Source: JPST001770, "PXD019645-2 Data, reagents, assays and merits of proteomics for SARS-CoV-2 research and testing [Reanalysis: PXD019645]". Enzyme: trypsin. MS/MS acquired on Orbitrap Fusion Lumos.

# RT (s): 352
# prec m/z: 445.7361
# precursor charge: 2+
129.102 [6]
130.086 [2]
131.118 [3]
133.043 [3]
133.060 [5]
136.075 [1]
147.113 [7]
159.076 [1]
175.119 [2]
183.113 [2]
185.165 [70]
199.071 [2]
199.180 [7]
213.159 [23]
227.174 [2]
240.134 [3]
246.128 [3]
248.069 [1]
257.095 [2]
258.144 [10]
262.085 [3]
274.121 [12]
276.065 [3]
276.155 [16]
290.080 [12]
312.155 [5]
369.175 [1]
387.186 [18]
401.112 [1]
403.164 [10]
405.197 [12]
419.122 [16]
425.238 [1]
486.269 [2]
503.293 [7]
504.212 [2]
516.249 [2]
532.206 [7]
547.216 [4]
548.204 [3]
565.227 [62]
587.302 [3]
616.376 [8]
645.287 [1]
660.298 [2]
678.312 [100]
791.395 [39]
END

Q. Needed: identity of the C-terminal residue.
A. Lysine, i.e. K.

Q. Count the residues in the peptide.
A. 7 residues.

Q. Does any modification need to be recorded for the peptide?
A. Yes, it carries carbamidomethylation on C4.

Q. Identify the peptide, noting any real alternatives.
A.
* VLIC(cam)EEK (confidence 99%)

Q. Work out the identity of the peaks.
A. 678.312 y5 | 185.165 a2 | 565.227 y4 | 791.395 y6 | 213.159 b2 | 387.186 y3-H2O | 276.155 y2 | 419.122 internal C(cam)EE | 274.121 internal IC(cam) | 290.080 internal C(cam)E | 405.197 y3 | 258.144 y2-H2O | 403.164 internal IC(cam)E | 199.180 internal LI-CO | 147.113 y1 | 532.206 internal IC(cam)EE | 129.102 y1-H2O | 547.216 y4-H2O | 548.204 y4-NH3 | 262.085 internal C(cam)E-CO | 246.128 internal IC(cam)-CO | 133.043 imm C(cam) | 227.174 internal LI | 130.086 y1-NH3 | 516.249 internal LIC(cam)E | 486.269 b4 | 660.298 y5-H2O | 401.112 internal C(cam)EE-H2O

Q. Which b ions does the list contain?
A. b2 and b4.

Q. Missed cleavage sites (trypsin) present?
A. Zero missed sites.